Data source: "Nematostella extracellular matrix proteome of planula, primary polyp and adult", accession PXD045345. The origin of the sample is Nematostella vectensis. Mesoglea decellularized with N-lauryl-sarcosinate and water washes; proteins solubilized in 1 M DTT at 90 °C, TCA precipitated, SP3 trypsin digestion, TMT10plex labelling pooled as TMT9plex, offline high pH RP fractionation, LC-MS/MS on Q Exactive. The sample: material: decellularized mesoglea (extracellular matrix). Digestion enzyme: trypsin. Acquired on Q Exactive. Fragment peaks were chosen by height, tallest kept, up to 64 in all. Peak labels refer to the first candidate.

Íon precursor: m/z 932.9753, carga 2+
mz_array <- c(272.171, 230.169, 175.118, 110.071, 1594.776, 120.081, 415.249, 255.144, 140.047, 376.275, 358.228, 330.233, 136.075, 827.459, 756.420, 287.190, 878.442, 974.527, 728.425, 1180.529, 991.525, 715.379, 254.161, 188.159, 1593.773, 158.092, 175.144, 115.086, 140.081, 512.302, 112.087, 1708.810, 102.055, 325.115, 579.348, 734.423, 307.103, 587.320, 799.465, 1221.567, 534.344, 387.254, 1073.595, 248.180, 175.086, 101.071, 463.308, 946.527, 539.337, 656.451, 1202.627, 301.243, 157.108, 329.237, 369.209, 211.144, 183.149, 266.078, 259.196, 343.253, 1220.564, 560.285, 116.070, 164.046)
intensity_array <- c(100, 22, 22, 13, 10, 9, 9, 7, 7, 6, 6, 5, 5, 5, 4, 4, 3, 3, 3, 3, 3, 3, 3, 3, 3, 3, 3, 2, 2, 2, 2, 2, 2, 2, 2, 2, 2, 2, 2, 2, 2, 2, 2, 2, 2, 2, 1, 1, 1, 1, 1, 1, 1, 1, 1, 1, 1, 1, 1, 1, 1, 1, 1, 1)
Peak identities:
y1 +R: 175.118
y2 +P: 272.171
b1 +[+229.1629]-G: 287.190
b2 +A: 358.228
b3 +G: 415.249
b4 +P: 512.302
b6 +PF: 756.420
b7 +A: 827.459
b8 +F: 974.527
b9 +V: 1073.595
b10 +E: 1202.627
b13 +FED: 1593.773
y1-18: 157.108
y1-17: 158.092
y2-18: 254.161
y2-17: 255.144
a1: 259.196
a2: 330.233
a3: 387.254
a6: 728.425
a7: 799.465
a8: 946.527
PPFAF internal: 560.285
imm E: 102.055
imm R-17: 112.087
imm F: 120.081
intact tag: 230.169
Putative IDs:
1. [+229.1629]-GAGPPFAFVEFEDPR (confidence 0.99)
Theoretical neutral mass: 1863.9358 Da; Precursor mass error: +0.1 ppm; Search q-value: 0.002; From protein: RRM domain-containing protein (NEMVEDRAFT_v1g202761, A7RVI6); Residues: 45-59; Species: Nematostella vectensis; Neutral mass: 1863.936 Da; Residues whose order the peaks leave open: P5-F6, F11-D13